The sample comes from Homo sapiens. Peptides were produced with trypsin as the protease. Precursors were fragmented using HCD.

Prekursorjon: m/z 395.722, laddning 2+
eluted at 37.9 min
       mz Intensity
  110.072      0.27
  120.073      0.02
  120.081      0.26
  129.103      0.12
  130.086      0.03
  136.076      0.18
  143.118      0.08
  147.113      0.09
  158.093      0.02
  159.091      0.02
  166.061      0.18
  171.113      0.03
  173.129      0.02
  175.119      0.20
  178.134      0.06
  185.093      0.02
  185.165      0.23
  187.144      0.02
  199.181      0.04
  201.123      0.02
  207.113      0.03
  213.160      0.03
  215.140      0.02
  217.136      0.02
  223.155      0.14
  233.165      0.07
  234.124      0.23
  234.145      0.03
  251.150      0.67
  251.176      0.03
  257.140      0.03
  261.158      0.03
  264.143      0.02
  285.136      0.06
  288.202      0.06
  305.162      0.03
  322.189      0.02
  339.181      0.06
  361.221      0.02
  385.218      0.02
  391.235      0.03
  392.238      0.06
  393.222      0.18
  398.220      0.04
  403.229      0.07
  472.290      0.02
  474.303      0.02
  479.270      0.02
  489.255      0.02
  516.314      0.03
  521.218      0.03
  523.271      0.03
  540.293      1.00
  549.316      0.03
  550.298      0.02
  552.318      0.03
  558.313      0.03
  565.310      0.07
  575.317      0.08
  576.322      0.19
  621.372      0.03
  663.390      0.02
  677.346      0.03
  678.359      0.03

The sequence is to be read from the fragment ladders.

Neutral precursor mass: 789.429 Da, from m/z 395.722 at charge 2+.

y series, reading in from the C-terminus, initial value water plus a proton (19.018):
y1 175.119: +156.101 = R
y2 322.189: +147.070 = F
y3 393.222: +71.033 = A
y4 540.293: +147.071 = F
y5 677.346: +137.053 = H
Subtracting the last y ion from MH+: 113.09 = L/I

The b series is read from the N-terminus and starts from a proton (1.007):
b2 251.150: +250.143 = maybe H + L/I; order not shown
b3 398.220: +147.070 = F
Step from the last b ion to MH+ less water: 374.21 = a gap of unknown composition

For the matched peptide, LHFAFR, the calculated mass is 789.429 Da. These steps cannot tell L from I.

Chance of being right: 98%
Assignments: 175.119 is y1, 322.189 is y2, 393.222 is y3, 540.293 is y4, 677.346 is y5, 339.181 is y5²⁺, 251.150 is b2, 398.220 is b3, 158.093 is y1-NH3, 305.162 is y2-NH3, 523.271 is y4-NH3, 223.155 is a2, 257.140 is HF-CO internal, 285.136 is HF internal, 110.072 is imm H, 120.081 is imm F